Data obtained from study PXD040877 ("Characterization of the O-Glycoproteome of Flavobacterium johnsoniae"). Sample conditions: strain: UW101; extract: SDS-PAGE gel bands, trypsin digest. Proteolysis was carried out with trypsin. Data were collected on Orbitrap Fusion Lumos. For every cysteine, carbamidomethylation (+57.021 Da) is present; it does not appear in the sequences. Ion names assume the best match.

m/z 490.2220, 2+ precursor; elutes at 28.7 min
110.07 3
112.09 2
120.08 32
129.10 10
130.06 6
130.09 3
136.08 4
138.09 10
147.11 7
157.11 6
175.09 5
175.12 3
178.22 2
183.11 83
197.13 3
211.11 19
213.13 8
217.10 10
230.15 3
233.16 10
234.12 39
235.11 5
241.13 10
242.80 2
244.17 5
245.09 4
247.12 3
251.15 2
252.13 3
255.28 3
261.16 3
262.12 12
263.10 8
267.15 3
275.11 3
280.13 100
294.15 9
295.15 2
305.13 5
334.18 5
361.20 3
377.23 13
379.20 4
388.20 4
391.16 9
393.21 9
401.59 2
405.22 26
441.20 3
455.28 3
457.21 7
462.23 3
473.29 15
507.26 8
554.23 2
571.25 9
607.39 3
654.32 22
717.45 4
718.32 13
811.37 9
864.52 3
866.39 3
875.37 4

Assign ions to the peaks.
y1 +K at 147.11 | y2 +M(ox) at 294.15 | y3 +Y at 457.21 | y4 +N at 571.25 | y5 +F at 718.32 | b2 +NF at 262.12 | y1-H2O at 129.10 | y1-NH3 at 130.09 | y2-CH4SO at 230.15 | y3-CH4SO at 393.21 | y4-CH4SO at 507.26 | y4-NH3 at 554.23 | y5-CH4SO at 654.32 | b2-NH3 at 245.09 | a2 at 234.12 | immonium F at 120.08 | immonium Y at 136.08

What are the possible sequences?
NFFNYM(ox)K
Reliability: 0.99

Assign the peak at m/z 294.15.
m/z 294.15, ion y2, the last 2 residues (MK), charge 1+.